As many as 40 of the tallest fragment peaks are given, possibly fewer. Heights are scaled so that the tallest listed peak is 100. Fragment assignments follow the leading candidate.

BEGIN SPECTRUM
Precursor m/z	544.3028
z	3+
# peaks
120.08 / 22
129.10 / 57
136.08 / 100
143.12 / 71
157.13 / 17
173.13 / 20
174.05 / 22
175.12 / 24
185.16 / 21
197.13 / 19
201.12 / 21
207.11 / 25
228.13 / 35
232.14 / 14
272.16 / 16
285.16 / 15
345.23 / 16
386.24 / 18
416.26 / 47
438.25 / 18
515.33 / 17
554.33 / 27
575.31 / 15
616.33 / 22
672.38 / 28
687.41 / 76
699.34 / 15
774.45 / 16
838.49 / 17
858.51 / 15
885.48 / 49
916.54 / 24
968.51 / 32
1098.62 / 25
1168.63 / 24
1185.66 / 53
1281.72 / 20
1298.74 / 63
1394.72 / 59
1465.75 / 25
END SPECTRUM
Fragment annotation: 175.12: y(1) +R, 232.14: y(2) +G, 345.23: y(3) +L, 416.26: y(4) +A, 515.33: y(5) +V, 687.41: y(7) +TA, 774.45: y(8) +S, 285.16: b(3) +(+57.02)-AGV, 885.48: y(9)-NH3, 272.16: int. TAV
Putative peptide: (+57.02)-AGVLSLMQSTAVALGR
Reliability: uncertain
Measured neutral mass: 1629.887 Da

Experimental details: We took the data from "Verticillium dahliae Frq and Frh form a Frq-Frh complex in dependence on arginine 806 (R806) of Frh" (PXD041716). Taxon: Verticillium dahliae JR2. Recorded for this sample: strain: JR2; material: mycelium; medium: simulated xylem medium; time: 2 days; extract: GFP pull-down eluate. The protease here was trypsin. The instrument in this experiment was Q Exactive HF. Processing: isotope clusters collapsed and converted to charge 1; other peaks left as measured.